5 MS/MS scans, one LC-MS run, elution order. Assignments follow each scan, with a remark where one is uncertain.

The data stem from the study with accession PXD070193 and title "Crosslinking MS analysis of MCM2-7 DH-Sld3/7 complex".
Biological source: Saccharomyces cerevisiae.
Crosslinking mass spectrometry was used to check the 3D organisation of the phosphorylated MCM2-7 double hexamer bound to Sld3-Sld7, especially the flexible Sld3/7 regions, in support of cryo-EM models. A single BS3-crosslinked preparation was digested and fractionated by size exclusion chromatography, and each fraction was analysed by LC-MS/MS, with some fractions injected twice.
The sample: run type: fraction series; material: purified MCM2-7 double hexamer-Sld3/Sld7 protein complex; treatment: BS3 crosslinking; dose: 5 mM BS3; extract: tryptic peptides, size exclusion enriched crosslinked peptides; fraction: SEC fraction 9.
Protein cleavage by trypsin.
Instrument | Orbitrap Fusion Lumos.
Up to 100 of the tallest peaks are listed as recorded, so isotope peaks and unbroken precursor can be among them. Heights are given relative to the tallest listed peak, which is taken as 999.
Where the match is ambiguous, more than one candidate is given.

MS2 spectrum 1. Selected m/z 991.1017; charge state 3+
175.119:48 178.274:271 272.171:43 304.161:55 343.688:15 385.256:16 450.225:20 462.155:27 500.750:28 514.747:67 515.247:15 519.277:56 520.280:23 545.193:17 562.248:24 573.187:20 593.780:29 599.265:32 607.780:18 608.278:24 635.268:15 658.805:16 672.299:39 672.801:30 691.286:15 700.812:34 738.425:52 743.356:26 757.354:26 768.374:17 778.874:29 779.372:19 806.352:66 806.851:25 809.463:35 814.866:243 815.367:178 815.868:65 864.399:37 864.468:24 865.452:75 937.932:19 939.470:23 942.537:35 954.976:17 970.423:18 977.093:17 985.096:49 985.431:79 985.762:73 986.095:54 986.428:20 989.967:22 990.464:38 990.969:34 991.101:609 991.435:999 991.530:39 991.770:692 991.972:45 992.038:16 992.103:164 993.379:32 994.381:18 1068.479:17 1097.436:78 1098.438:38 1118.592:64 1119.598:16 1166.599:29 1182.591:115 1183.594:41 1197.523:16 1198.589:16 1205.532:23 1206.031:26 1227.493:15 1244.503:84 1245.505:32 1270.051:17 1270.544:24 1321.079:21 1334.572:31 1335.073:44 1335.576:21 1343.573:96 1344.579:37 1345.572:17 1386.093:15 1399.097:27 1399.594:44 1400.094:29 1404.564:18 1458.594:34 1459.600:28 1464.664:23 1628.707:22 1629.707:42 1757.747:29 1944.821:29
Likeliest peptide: RREGNTANEGEEGLDVFSW[Dioxidation]TEEEER (85%)
Elemental formula: C121H183N37O51 | Calculated monoisotopic mass: 2970.2864 Da | Bond coverage: 14 of 24 | Order not fixed by the main ion series: R1-N8, G10-E11, S18-T20
Peak annotations: 175.119: y1, 304.161: y2, 562.248: y4, 691.286: y5, 1097.436: y8, 1244.503: y9, 1458.594: y11, 1757.747: y14, 450.225: b8 2+, 514.747: b9 2+, 607.780: b11 2+, 672.299: b12 2+, 700.812: b13 2+, 757.354: b14 2+, 814.866: b15 2+, 864.399: b16 2+, 937.932: b17 2+, 1205.532: b21 2+, 1270.051: b22 2+, 1334.572: b23 2+, 1399.097: b24 2+, 993.379: y7-NH3, 768.374: b7-NH3, 1068.479: b10-NH3, 1197.523: b11-NH3, 599.265: b11-NH3 2+, 806.352: b15-NH3 2+, 985.096: precursor-H2O 3+, 991.101: precursor 3+, 515.247: b9 2+ isotope, 608.278: b11 2+ isotope, 672.801: b12 2+ isotope, 806.851: b15-NH3 2+ isotope, 815.367: b15 2+ isotope, 815.868: b15 2+ 2nd isotope, 985.431: precursor-H2O 3+ isotope, 985.762: precursor-H2O 3+ 2nd isotope, 986.095: precursor-H2O 3+ 3rd isotope, 991.435: precursor 3+ isotope, 991.770: precursor 3+ 2nd isotope, 992.103: precursor 3+ 3rd isotope, 994.381: y7-NH3 isotope, 1098.438: y8 isotope, 1206.031: b21 2+ isotope, 1245.505: y9 isotope, 1270.544: b22 2+ isotope, 1335.073: b23 2+ isotope, 1335.576: b23 2+ 2nd isotope, 1399.594: b24 2+ isotope, 1400.094: b24 2+ 2nd isotope, 1459.600: y11 isotope

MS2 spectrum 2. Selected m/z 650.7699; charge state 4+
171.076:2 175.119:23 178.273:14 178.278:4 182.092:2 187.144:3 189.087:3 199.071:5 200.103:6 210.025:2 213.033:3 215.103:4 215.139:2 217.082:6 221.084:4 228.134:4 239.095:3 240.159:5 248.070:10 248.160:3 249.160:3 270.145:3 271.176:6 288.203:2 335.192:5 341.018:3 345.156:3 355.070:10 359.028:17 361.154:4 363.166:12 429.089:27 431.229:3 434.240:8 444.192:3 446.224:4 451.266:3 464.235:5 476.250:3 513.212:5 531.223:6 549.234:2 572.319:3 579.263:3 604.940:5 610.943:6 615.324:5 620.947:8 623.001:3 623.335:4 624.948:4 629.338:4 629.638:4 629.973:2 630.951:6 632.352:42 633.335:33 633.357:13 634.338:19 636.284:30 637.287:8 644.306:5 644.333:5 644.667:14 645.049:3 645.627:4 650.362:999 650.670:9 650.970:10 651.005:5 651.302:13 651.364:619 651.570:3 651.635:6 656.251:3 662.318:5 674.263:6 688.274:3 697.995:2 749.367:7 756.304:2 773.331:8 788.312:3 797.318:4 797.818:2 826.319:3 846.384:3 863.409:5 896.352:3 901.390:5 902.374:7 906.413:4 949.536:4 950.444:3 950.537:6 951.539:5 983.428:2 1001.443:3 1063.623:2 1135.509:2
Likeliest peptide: SC[Carbamidomethyl]LSTIESESSMANESNIGDESTK + an aluminium ion in place of three protons (+23.958 Da) (site open) (90%)
Peak annotations: 248.160: y2, 335.192: y3, 464.235: y4, 579.263: y5, 636.284: y6, 749.367: y7, 863.409: y8, 950.444: y9, 797.318: y15 2+, 248.070: b2, 361.154: b3, 549.234: b5, 662.318: b6, 446.224: y4-H2O, 846.384: y8-NH3, 788.312: y15-H2O 2+, 896.352: y17-H2O 2+, 531.223: b5-H2O, 644.306: b6-H2O, 637.287: y6 isotope, 797.818: y15 2+ isotope

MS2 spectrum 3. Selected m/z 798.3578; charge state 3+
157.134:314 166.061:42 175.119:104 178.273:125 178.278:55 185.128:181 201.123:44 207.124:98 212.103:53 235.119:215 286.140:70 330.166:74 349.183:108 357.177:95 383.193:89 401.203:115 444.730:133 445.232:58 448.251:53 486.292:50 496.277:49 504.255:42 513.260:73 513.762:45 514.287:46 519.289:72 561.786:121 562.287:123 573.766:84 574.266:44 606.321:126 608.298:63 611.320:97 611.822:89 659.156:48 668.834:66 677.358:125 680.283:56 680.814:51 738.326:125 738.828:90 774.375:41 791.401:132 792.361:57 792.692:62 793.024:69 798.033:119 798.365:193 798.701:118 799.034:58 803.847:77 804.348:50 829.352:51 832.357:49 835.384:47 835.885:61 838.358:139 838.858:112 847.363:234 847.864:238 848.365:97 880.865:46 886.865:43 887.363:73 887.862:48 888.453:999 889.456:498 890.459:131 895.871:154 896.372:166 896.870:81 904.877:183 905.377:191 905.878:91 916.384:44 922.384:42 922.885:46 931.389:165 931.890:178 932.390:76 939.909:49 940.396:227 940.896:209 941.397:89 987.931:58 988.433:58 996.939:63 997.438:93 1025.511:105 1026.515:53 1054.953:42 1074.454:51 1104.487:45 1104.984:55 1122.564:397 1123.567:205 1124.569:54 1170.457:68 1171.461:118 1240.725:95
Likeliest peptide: ALTDLADSMDDVPHPNASAVSSR with an aluminium ion in place of three protons (+23.958 Da) (unlocalised) (90%)
Peak annotations: 175.119: y1, 349.183: y3, 448.251: y4, 519.289: y5, 606.321: y6, 677.358: y7, 791.401: y8, 888.453: y9, 444.730: y9 2+, 1025.511: y10, 513.260: y10 2+, 1122.564: y11, 561.786: y11 2+, 611.320: y12 2+, 668.834: y13 2+, 835.384: y16 2+, 904.877: y17 2+, 940.396: y18 2+, 996.939: y19 2+, 185.128: b2, 401.203: b4, 514.287: b5, 774.375: y8-NH3, 504.255: y10-H2O 2+, 895.871: y17-H2O 2+, 931.389: y18-H2O 2+, 987.931: y19-H2O 2+, 383.193: b4-H2O, 496.277: b5-H2O, 157.134: a2, 486.292: a5, 792.361: precursor-H2O 3+, 207.124: int PH-CO, 212.103: int PN, 235.119: int PH, 330.166: int LTD, 445.232: y9 2+ isotope, 513.762: y10 2+ isotope, 562.287: y11 2+ isotope, 611.822: y12 2+ isotope, 792.692: precursor-H2O 3+ isotope, 793.024: precursor-H2O 3+ 2nd isotope, 835.885: y16 2+ isotope, 889.456: y9 isotope, 890.459: y9 2nd isotope, 896.372: y17-H2O 2+ isotope, 896.870: y17-H2O 2+ 2nd isotope, 905.377: y17 2+ isotope, 905.878: y17 2+ 2nd isotope, 931.890: y18-H2O 2+ isotope, 932.390: y18-H2O 2+ 2nd isotope, 940.896: y18 2+ isotope, 941.397: y18 2+ 2nd isotope, 988.433: y19-H2O 2+ isotope, 997.438: y19 2+ isotope, 1026.515: y10 isotope, 1123.567: y11 isotope, 1124.569: y11 2nd isotope

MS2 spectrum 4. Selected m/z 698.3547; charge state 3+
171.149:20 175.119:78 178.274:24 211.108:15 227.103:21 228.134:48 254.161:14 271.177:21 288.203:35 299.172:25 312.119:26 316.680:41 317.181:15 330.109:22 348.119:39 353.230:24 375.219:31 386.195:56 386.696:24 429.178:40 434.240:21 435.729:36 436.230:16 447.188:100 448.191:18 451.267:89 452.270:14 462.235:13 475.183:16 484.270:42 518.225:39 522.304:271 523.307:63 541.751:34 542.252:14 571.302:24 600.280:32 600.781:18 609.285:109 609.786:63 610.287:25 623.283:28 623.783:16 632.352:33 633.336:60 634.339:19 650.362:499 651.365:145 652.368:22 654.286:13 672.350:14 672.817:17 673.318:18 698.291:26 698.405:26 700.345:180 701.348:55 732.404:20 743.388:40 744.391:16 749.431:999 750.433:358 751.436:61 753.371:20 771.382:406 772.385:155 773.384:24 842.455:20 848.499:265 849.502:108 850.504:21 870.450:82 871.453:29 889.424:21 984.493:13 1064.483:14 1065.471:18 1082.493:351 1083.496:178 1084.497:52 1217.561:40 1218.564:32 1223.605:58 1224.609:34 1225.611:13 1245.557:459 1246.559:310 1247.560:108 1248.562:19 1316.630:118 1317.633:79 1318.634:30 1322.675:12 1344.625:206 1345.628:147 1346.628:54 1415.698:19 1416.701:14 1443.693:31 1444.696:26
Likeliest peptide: RPVMSEAVN[Ammonia-loss]DYVVQAYIR (55%)
Peak annotations: 175.119: y1, 288.203: y2, 451.267: y3, 522.304: y4, 650.362: y5, 749.431: y6, 375.219: y6 2+, 848.499: y7, 1223.605: y10, 1322.675: y11, 254.161: b2, 353.230: b3, 484.270: b4, 571.302: b5, 700.345: b6, 771.382: b7, 386.195: b7 2+, 870.450: b8, 435.729: b8 2+, 1082.493: b10, 541.751: b10 2+, 1245.557: b11, 623.283: b11 2+, 1344.625: b12, 672.817: b12 2+, 1443.693: b13, 271.177: y2-NH3, 434.240: y3-NH3, 633.336: y5-NH3, 732.404: y6-NH3, 753.371: b7-H2O, 1064.483: b10-H2O, 1065.471: b10-NH3, 672.350: a6, 743.388: a7, 842.455: a8, 1217.561: a11, 1316.630: a12, 1415.698: a13, 228.134: int VQ, 299.172: int VQA, 312.119: int VN[Ammonia-loss]D, 447.188: int VMSE, 462.235: int VQAY, 475.183: int VN[Ammonia-loss]DY, 386.696: b7 2+ isotope, 436.230: b8 2+ isotope, 448.191: int VMSE isotope, 452.270: y3 isotope, 523.307: y4 isotope, 542.252: b10 2+ isotope, 623.783: b11 2+ isotope, 634.339: y5-NH3 isotope, 651.365: y5 isotope, 652.368: y5 2nd isotope, 673.318: b12 2+ isotope, 701.348: b6 isotope, 744.391: a7 isotope, 750.433: y6 isotope, 751.436: y6 2nd isotope, 772.385: b7 isotope, 773.384: b7 2nd isotope, 849.502: y7 isotope, 850.504: y7 2nd isotope, 871.453: b8 isotope, 1083.496: b10 isotope, 1084.497: b10 2nd isotope, 1218.564: a11 isotope, 1224.609: y10 isotope, 1225.611: y10 2nd isotope, 1246.559: b11 isotope, 1247.560: b11 2nd isotope, 1248.562: b11 3rd isotope, 1317.633: a12 isotope, 1318.634: a12 2nd isotope, 1345.628: b12 isotope, 1346.628: b12 2nd isotope, 1416.701: a13 isotope, 1444.696: b13 isotope

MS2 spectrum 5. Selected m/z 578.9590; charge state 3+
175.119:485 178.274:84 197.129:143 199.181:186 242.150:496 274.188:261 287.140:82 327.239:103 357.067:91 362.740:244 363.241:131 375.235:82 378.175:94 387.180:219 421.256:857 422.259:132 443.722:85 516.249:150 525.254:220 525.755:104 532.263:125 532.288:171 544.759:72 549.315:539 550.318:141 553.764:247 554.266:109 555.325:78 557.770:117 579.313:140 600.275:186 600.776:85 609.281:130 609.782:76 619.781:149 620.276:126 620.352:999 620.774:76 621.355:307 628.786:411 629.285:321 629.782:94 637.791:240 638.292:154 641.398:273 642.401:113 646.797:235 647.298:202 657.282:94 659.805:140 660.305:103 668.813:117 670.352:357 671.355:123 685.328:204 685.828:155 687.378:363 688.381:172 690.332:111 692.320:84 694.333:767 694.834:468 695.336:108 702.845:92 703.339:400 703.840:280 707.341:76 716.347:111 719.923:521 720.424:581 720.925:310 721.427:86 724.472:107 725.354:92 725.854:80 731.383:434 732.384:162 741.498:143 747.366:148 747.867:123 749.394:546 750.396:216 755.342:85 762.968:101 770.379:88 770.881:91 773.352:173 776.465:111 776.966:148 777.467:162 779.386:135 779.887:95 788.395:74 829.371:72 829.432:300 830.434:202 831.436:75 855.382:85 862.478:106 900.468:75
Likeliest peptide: AGLLTETYLEAQFVR + an aluminium ion in place of three protons (+23.958 Da) (site open) (90%)
Peak annotations: 175.119: y1, 274.188: y2, 421.256: y3, 549.315: y4, 620.352: y5, 773.352: y6, 387.180: y6 2+, 443.722: y7 2+, 525.254: y8 2+, 747.366: y12 2+, 242.150: b3, 532.288: y4-NH3, 755.342: y6-H2O, 378.175: y6-H2O 2+, 516.249: y8-H2O 2+, 422.259: y3 isotope, 525.755: y8 2+ isotope, 550.318: y4 isotope, 621.355: y5 isotope, 747.867: y12 2+ isotope